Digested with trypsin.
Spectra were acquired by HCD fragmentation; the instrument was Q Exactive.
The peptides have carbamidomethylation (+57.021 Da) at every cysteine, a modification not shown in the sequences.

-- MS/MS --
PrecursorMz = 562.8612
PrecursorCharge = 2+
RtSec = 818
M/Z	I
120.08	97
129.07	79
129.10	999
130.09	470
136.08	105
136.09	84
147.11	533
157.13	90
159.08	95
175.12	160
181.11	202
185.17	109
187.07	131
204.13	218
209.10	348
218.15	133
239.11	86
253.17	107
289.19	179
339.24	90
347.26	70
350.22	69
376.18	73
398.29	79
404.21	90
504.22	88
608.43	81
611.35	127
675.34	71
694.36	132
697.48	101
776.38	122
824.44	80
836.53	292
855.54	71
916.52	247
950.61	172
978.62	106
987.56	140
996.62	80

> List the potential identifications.
#1 IRKPLIDAAK (prob. 0.99)

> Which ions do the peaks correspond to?
ion	m/z
y1+	147.11
y2+	218.15
y3+	289.19
y4+	404.21
y8+	855.54
b3+	398.29
b5+	608.43
b7+	836.53
b9+	978.62
y1-H2O+	129.10
y1-NH3+	130.09
b2-NH3+	253.17
a9+	950.61
internal KPL	339.24
Further peaks fit a co-eluting peptide: VLHTGEIGDGK, 2+, precursor 563.30. Ions: y2+ 204.13, b3+ 350.22, y4+ 376.18, y7+ 675.34, y8+ 776.38